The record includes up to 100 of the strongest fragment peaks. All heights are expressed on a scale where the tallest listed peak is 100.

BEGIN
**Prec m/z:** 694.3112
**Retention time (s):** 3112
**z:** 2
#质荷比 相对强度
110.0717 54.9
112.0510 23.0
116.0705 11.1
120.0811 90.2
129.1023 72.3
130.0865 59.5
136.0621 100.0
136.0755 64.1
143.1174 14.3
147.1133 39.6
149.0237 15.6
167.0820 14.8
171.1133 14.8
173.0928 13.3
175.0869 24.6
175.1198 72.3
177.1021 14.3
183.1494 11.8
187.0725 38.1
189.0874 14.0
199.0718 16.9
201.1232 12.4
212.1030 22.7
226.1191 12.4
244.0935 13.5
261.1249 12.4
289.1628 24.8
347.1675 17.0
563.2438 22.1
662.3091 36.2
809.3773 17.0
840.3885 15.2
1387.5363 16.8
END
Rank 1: GEGFTSFVSEGDR
Confidence: confident, 99%
Other possibilities: n/a
Elemental formula: C59H86N16O23
Monoisotopic mass: 1386.6052 Da
Precursor mass error: +1.9 ppm
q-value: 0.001
Source protein: PTS system glucose-specific EIICBA component (ptsG, P20166)
Location: 630-642
Precursor neutral mass: 1386.608 Da
Order not shown by the fragments: G1-E2, F4-S6, S9-E10, G11-D12
What each peak is: F immonium at 120.08, y1 at 175.12, b2 at 187.07, b3 at 244.09, y3 at 347.17, y5 at 563.24, y6 at 662.31, y7 at 809.38

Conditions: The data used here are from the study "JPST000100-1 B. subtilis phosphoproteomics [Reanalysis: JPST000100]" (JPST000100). Sample from Bacillus subtilis. The sample: extract: phosphopeptide enrichment. Peptides were generated by digestion with trypsin. Note that the instrument was TripleTOF 5600.